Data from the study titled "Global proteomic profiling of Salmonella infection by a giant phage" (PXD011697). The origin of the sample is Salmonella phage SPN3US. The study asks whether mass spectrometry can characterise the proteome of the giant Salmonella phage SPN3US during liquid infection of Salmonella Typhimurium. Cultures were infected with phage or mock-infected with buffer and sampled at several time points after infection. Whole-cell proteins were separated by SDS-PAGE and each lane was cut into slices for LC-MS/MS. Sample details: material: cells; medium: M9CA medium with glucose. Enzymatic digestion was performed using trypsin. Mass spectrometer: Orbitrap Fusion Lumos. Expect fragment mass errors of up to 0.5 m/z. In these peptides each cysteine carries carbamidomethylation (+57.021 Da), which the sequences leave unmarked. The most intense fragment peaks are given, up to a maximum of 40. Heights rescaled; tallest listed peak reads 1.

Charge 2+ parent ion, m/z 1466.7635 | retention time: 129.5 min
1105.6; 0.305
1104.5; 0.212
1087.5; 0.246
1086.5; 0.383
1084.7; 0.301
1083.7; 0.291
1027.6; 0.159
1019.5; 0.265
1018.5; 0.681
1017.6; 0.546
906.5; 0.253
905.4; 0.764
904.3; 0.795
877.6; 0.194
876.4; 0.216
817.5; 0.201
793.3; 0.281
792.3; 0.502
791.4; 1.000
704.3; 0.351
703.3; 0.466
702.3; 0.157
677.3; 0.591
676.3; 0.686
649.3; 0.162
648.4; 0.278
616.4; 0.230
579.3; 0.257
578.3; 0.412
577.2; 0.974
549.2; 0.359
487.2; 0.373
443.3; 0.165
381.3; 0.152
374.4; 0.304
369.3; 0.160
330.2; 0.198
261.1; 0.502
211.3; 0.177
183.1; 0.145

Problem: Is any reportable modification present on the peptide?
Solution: Yes, the peptide is modified: cyclisation to pyroglutamate on the N-terminus.

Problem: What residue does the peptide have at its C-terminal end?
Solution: K, lysine.

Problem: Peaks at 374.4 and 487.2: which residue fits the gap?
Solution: The two peaks differ by 112.8; this matches leucine or isoleucine (L/I), residue mass 113.1.

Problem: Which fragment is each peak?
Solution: y2 261.1, b3 369.3, y3 374.4, y4 487.2, a5 549.2, b5 577.2, b5 13C 578.3, y5 616.4, a6 648.4, b6 676.3, y6 703.3, b7 791.4, b7 13C 792.3, a8 876.4, b8 904.3, b9 1017.6, y10 1083.7, b10-H2O 1086.5, b10 1104.5

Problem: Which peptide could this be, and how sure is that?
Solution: {"[Gln->pyro-Glu]-QPCAHVDIISPSAFETIGPIISELINK": "99%"}

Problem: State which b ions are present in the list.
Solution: b3, b5, b6, b7, b8, b9 and b10.

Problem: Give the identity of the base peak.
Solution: Assignment for m/z 791.4: b7, i.e. the first 7 residues (QPCAHVD), charge 1+.

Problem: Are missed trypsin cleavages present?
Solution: No site was missed.

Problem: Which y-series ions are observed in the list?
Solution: y2, y3, y4, y5, y6 and y10.